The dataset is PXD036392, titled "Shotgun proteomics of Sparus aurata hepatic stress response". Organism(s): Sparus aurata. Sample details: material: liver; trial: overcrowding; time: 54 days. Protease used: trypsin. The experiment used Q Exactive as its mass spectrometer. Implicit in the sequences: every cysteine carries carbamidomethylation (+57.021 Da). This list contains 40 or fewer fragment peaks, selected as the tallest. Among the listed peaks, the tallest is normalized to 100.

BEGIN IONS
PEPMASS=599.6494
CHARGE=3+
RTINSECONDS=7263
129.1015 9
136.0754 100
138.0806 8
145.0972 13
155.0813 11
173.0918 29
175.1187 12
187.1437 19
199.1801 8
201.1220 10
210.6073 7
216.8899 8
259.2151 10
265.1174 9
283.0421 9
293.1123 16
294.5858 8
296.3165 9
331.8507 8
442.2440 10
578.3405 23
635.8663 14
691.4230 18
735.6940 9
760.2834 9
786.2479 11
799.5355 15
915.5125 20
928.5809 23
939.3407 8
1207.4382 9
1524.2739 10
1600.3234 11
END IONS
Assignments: 578.3405 -> y5, 691.4230 -> y6, 915.5125 -> y8, 635.8663 -> y11 2+, 129.1015 -> y1-H2O, 173.0918 -> a2, 201.1220 -> int IS, 265.1174 -> int YE-CO, 293.1123 -> int YE, 136.0754 -> imm(Y)
Peptide matches:
- EAYYELISHIFAGRK (90%)
Formula: C84H125N21O23 | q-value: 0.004 | Species: Sparus aurata | Precursor neutral mass: 1795.926 Da | Residues whose order the peaks leave open: E1-Y4, E5-I7, S8-H9, F11-K15